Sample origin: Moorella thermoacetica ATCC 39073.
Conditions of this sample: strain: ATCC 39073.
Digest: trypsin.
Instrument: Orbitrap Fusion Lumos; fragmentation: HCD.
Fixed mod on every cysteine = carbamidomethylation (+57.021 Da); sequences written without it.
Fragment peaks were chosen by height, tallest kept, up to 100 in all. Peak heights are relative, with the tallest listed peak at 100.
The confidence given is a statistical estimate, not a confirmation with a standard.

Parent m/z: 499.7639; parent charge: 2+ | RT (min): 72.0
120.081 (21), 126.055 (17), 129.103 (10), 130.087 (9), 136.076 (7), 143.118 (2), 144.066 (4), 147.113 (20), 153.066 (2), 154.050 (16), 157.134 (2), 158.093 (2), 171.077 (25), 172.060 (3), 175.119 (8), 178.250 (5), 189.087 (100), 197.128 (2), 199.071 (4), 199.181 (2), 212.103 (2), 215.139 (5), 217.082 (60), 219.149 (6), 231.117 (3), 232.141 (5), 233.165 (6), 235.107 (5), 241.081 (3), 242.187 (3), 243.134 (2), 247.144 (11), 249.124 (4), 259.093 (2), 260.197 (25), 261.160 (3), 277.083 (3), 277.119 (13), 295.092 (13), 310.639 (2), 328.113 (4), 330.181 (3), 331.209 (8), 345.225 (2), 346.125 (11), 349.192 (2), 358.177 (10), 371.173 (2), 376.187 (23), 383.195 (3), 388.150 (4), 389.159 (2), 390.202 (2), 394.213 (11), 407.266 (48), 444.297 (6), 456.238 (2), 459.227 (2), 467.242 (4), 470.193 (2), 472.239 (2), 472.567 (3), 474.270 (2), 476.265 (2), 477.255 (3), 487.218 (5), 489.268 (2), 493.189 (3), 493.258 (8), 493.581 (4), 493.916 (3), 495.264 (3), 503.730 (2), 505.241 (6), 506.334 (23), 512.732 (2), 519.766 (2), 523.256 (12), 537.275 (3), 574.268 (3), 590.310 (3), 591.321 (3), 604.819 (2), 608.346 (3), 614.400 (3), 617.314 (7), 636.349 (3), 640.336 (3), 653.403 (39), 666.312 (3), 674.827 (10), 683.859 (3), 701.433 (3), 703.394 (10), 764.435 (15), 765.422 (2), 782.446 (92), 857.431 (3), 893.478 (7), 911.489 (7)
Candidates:
1) SEEFVFLK - almost certain, 99%
PTMs: none | Chemical formula: C48H71N9O14 | Monoisotopic mass: 997.5120 Da | Error: +1.2 ppm | Matched intensity: 67% | Protein match: DUF881 domain-containing protein (Moth_2249, Q2RGA3) | Precursor neutral mass: 997.513 Da | Stretches of unproven order: none
Ions assigned:
y_1	147.113
y_2	260.197
y_3	407.266
y_4	506.334
y_5	653.403
y_6	782.446
y_7	911.489
b_2	217.082
b_3	346.125
b_4	493.189
y_1-H2O	129.103
y_1-NH3	130.087
y_2-H2O	242.187
y_6-H2O	764.435
y_6-NH3	765.422
y_7-H2O	893.478
b_2-H2O	199.071
b_3-H2O	328.113
a_2	189.087
int(FV-CO)	219.149
int(FL-CO)	233.165
int(EE-H2O)	241.081
int(FV)	247.144
int(EF-CO)	249.124
int(EE)	259.093
int(FL)	261.160
int(EF)	277.119
int(EFV-H2O)	358.177
int(EFV)	376.187
int(FVF)	394.213
int(EFVF)	523.256
F immonium	120.081